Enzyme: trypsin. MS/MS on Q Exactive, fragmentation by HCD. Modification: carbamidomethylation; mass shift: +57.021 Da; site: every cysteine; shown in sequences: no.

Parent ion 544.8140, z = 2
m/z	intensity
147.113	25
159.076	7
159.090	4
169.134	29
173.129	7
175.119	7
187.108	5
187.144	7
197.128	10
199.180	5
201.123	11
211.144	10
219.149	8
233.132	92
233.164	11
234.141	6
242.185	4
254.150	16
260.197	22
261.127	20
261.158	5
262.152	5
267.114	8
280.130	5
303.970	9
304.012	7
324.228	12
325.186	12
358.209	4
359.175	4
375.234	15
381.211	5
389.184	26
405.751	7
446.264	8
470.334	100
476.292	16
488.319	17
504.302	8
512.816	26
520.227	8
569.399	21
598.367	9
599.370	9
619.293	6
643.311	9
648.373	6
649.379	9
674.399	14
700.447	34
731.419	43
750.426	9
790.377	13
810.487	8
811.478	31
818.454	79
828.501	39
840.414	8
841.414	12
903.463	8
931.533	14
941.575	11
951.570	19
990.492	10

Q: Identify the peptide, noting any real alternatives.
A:
- M[Oxidation]LQMVPLLK (firm, 99%)

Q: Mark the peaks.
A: y4 (470.334), a2 (233.132), y7 (828.501), y6 (700.447), y7-NH3 (811.478), b3 (389.184), precursor-CH4SO++ (512.816), y1 (147.113), y2 (260.197), y5 (569.399), b2 (261.127), b3-CH4SO (325.186), internal PLL (324.228), y8 (941.575), b2-CH4SO (197.128), internal PL (211.144), b4 (520.227), b5 (619.293), internal QMV (359.175), y2-H2O (242.185)
Likely co-fragmented peptide: GTLSGWILSR, charge 2, m/z 545.31; its peaks: b2 (159.076), y1 (175.119), y2 (262.152), y3 (375.234), y4 (488.319), y5 (674.399), y6 (731.419), y7 (818.454), y8 (931.533)